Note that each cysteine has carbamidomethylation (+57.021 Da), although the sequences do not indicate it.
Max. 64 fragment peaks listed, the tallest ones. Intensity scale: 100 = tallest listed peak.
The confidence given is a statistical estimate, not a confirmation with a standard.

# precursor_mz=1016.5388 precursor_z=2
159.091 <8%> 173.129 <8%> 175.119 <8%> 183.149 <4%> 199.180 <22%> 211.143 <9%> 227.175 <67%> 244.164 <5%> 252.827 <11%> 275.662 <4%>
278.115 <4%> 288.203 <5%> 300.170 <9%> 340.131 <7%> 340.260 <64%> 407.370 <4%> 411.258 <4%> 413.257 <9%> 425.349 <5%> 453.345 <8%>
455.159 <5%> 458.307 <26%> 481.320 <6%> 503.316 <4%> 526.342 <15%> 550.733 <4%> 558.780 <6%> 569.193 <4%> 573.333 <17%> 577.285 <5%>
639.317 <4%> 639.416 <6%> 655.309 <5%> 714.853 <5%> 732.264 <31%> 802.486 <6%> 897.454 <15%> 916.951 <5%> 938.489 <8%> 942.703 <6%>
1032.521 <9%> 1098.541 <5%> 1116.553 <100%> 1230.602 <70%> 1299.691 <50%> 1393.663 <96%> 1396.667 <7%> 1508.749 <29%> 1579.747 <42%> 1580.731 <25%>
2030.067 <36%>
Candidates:
#1 LILLWYNPTTEDDGLLR (99%)
PTMs: none
Elemental formula: C94H146N22O28
Bond coverage: 10 of 16
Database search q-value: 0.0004
Order taken from the database: P8-D12, G14-L15
Fragment ions:
- y_1 +R, 175.119
- y_2 +L, 288.203
- y_4 +GL, 458.307
- y_5 +D, 573.333
- y_10, 1116.553
- y_10++, 558.780
- y_11 +N, 1230.602
- y_12 +Y, 1393.663
- y_13 +W, 1579.747
- b_2 +LI, 227.175
- b_3 +L, 340.260
- b_4 +L, 453.345
- b_5 +W, 639.416
- b_6 +Y, 802.486
- y_10-H2O, 1098.541
- a_2, 199.180
- a_4, 425.349
- internal-YN, 278.115
- internal-LW, 300.170
- internal-LLW, 413.257
- internal-ILLW, 526.342
- imm. W, 159.091

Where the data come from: The biological source of the sample is Nematostella vectensis. The digest was prepared with trypsin. Analysis was carried out on Q Exactive. Note that fragments of known charge are reported as if singly charged.